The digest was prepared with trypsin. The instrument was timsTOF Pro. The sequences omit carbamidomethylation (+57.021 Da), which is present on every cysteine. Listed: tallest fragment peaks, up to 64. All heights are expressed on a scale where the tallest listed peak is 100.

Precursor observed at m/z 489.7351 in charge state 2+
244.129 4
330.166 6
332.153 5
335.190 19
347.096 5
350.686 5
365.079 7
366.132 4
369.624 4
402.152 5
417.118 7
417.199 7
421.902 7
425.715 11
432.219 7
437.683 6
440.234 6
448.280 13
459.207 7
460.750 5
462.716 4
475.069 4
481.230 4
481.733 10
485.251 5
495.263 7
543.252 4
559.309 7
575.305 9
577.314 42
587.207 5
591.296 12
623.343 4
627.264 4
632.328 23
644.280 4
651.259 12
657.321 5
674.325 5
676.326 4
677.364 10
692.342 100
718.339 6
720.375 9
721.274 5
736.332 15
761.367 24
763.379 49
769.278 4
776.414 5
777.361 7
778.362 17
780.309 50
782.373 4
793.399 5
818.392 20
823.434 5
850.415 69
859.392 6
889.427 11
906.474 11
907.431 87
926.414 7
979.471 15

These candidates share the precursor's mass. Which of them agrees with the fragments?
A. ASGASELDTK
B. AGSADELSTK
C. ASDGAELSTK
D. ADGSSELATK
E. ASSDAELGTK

Result: B, AGSADELSTK.

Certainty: secure, 99%
What each peak is: {"330.17": "internal-ELS", "335.19": "y_3", "402.15": "b_5", "417.20": "y_8-NH3^2", "425.72": "y_8^2", "448.28": "y_4", "481.23": "precursor-NH3^2", "559.31": "y_5-H2O", "577.31": "y_5", "644.28": "b_7", "674.33": "y_6-H2O", "692.34": "y_6", "763.38": "y_7", "850.42": "y_8", "889.43": "y_9-H2O", "907.43": "y_9"}